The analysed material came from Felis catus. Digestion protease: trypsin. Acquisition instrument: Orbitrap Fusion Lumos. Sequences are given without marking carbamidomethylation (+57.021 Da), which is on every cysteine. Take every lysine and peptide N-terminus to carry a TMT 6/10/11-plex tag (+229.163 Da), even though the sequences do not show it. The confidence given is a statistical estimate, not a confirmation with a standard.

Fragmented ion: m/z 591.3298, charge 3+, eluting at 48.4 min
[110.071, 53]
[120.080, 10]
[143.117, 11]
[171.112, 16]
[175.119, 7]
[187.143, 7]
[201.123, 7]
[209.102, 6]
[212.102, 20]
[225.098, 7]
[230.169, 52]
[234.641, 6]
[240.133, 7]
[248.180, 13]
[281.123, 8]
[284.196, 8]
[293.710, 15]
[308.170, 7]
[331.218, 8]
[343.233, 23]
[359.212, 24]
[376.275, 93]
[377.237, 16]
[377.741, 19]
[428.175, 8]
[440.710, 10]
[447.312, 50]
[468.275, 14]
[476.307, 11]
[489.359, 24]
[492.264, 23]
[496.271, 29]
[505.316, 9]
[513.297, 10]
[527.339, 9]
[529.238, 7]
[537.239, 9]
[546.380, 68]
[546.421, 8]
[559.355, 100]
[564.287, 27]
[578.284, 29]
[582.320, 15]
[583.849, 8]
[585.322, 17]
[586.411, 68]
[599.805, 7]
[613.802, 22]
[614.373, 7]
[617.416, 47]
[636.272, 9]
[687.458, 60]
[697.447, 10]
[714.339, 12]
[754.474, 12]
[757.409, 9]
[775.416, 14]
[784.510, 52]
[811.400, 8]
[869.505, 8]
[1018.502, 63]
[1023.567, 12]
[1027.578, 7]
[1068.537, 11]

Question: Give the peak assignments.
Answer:
imm H	110.071
imm F	120.080
internal AV-CO	143.117
internal AV	171.112
internal HA	209.102
cleaved tag	230.169
internal HAV	308.170
y1	376.275
b1	377.237
y5^2+	377.741
internal DPSQ	428.175
y2	447.312
b2	476.307
y3	546.380
b8^2+	578.284
y9-H2O^2+	582.320
parent-H2O^3+	585.322
b9^2+	613.802
y4	617.416
internal PSQDHA	636.272
y5	754.474
b5-H2O	757.409
b5	775.416
y6	869.505
b7	1018.502

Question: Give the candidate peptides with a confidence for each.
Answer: {"FVDPSQDHAVAK": 0.99}

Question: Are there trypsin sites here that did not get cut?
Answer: No site was missed.

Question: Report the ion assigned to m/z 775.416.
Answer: The signal at m/z 775.416 corresponds to b5, namely the first 5 residues (FVDPS), charge 1+.